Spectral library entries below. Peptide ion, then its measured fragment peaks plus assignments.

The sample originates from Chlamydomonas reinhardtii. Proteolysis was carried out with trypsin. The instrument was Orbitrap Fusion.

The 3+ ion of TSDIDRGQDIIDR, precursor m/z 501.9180
  127.087 / 14
  155.081 / 14
  161.092 / 14 [a2]
  175.119 / 15 [y1]
  189.087 / 16 [b2]
  201.123 / 8
  210.916 / 9
  236.908 / 8
  243.141 / 8
  288.847 / 11
  300.497 / 8
  325.444 / 8
  356.276 / 9
  365.981 / 8
  370.689 / 8
  380.189 / 8
  383.081 / 8
  389.027 / 9
  436.324 / 8
  470.028 / 9
  480.147 / 10
  517.318 / 8
  544.278 / 16 [y9++]
  561.418 / 8
  569.328 / 9
  600.820 / 27 [y10++]
  613.942 / 9
  616.898 / 8
  616.988 / 10
  623.233 / 9
  631.341 / 9 [y5]
  658.333 / 100 [y11++]
  689.679 / 8
  692.847 / 10 [y12-H2O++]
  701.850 / 44 [y12++]
  748.427 / 8
  749.348 / 10
  750.347 / 12
  778.542 / 9
  783.404 / 9
  802.486 / 9
  846.546 / 8
  848.416 / 10
  923.528 / 8
  935.347 / 11
  936.571 / 9
  948.685 / 8
  970.171 / 8
  981.393 / 8
  1016.315 / 8
  1021.630 / 10
  1173.886 / 9
  1227.938 / 8
  1263.842 / 9
  1322.635 / 8
  1344.514 / 9
  1360.668 / 8
  1368.886 / 8
  1369.405 / 8
  1415.972 / 8
  1441.912 / 9
  1443.740 / 9
  1447.773 / 8
  1480.378 / 10
Reliability: very high, 99%